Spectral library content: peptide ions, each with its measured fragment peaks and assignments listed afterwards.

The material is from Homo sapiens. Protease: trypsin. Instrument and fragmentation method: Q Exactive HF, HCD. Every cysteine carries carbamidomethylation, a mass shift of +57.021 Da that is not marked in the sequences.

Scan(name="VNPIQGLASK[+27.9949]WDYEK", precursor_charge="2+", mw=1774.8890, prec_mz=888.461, mz=[129.103, 136.077, 138.056, 147.114, 169.098, 175.120, 183.150, 197.129, 211.145, 214.121, 219.081, 228.135, 276.103, 307.107, 311.173, 325.117, 325.189, 339.206, 352.127, 353.120, 361.192, 370.138, 396.246, 432.220, 439.217, 465.202, 515.259, 554.251, 564.306, 602.331, 667.826, 679.344, 715.401, 740.335, 781.905, 782.392, 794.374, 881.431, 893.427, 896.426, 925.547, 983.455, 994.515, 998.568, 999.540, 1040.517, 1054.497, 1096.549, 1126.623, 1127.540, 1167.591, 1224.605, 1225.581, 1241.584, 1291.698, 1292.694, 1293.681, 1324.622, 1335.644, 1336.630, 1352.654, 1353.638, 1388.626, 1562.763], intensity=[18, 12, 20, 18, 13, 27, 78, 12, 38, 61, 14, 14, 18, 14, 35, 12, 16, 54, 62, 19, 16, 18, 14, 18, 24, 16, 14, 23, 12, 24, 17, 16, 14, 32, 38, 31, 16, 14, 18, 21, 24, 48, 15, 36, 14, 23, 58, 15, 22, 23, 20, 100, 57, 24, 24, 61, 23, 20, 52, 31, 48, 31, 16, 20], ann=["y1-18", "imm(Y)", "", "y1", "", "", "", "", "", "b2", "", "", "", "", "b3", "", "NPI internal", "PIQ internal", "", "", "", "", "", "", "y3", "", "", "y4", "", "", "y11-18(2+)", "", "", "y5", "y13(2+)", "", "", "", "", "y6", "", "y7", "", "", "", "", "y8", "", "", "", "y9", "y10", "", "", "", "", "", "", "y11-17", "", "y11", "", "", ""])
Match probability: 0.90

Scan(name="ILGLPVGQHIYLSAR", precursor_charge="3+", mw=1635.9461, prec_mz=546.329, mz=[120.081, 129.103, 130.087, 136.076, 143.118, 147.114, 159.092, 169.101, 169.135, 171.118, 175.120, 183.151, 185.166, 197.130, 199.181, 201.125, 215.141, 219.177, 227.177, 249.161, 254.150, 277.156, 284.199, 301.515, 332.127, 334.178, 347.169, 382.210, 402.248, 403.237, 446.274, 460.254, 472.196, 490.216, 518.194, 519.238, 522.791, 523.284, 531.292, 572.322, 573.339, 587.353, 603.331, 609.337, 612.337, 620.848, 632.340, 644.378, 688.390, 705.895, 706.387, 722.428, 759.415, 762.426, 807.457, 814.484, 848.465, 859.486, 907.487, 927.560, 928.561, 987.511, 1044.567, 1143.626], intensity=[90, 17, 7, 91, 22, 10, 56, 7, 27, 7, 43, 7, 9, 13, 52, 7, 8, 14, 25, 79, 7, 18, 38, 7, 7, 18, 27, 9, 9, 7, 8, 39, 8, 10, 14, 11, 17, 7, 17, 14, 58, 7, 12, 29, 9, 78, 8, 34, 9, 7, 8, 19, 17, 9, 10, 100, 7, 25, 7, 8, 10, 7, 30, 8], ann=["", "", "", "imm(Y)", "", "", "", "", "", "", "y1", "", "", "", "a2", "", "", "", "b2", "", "PVG internal", "", "b3", "", "", "", "", "PVGQ internal", "", "", "y4", "", "", "", "", "", "y9(2+)", "", "", "y10(2+)", "", "b11-18(2+)", "", "y5", "y11-17(2+)", "y11(2+)", "", "b12-17(2+)", "", "y13(2+)", "", "y6", "", "", "", "", "", "y7", "", "", "", "", "y9", "y10"])
Match probability: 0.99

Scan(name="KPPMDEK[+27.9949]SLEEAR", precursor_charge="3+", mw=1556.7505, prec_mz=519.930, mz=[110.072, 112.076, 115.087, 116.071, 120.081, 127.088, 129.069, 129.103, 130.085, 136.077, 143.083, 143.118, 147.113, 155.083, 156.077, 158.093, 159.096, 171.078, 173.130, 175.120, 186.126, 201.127, 204.135, 207.113, 215.142, 226.158, 229.130, 246.157, 288.206, 299.062, 304.163, 333.181, 375.203, 441.181, 462.222, 480.266, 486.239, 488.288, 490.204, 504.246, 551.300, 568.318, 569.280, 587.256, 599.325, 617.328, 658.337, 671.340, 682.357, 686.349, 688.361, 697.341, 698.328, 704.361, 715.349, 745.395, 753.378, 754.409, 854.418, 860.450, 923.445, 941.468, 942.436, 1178.551], intensity=[53, 100, 19, 10, 29, 11, 14, 79, 16, 49, 12, 20, 23, 9, 21, 12, 16, 11, 25, 58, 9, 14, 11, 8, 8, 11, 9, 44, 17, 27, 8, 9, 38, 15, 8, 11, 18, 17, 9, 91, 22, 13, 22, 15, 10, 60, 8, 8, 18, 13, 8, 13, 16, 76, 61, 15, 8, 16, 13, 8, 14, 18, 10, 8], ann=["", "", "", "", "", "", "", "", "", "", "", "", "", "", "", "y1-17", "", "", "", "y1", "", "", "", "", "", "b2", "y2-17", "y2", "", "", "", "", "y3", "PPMD internal", "b8-18(2+)", "", "y4-18", "", "", "y4", "", "", "b5", "", "y5-18", "y5", "", "", "", "y6-18", "", "", "b6", "y6", "y12(2+)", "", "", "", "b7", "y7", "b8-18", "", "", ""])
Match probability: 0.90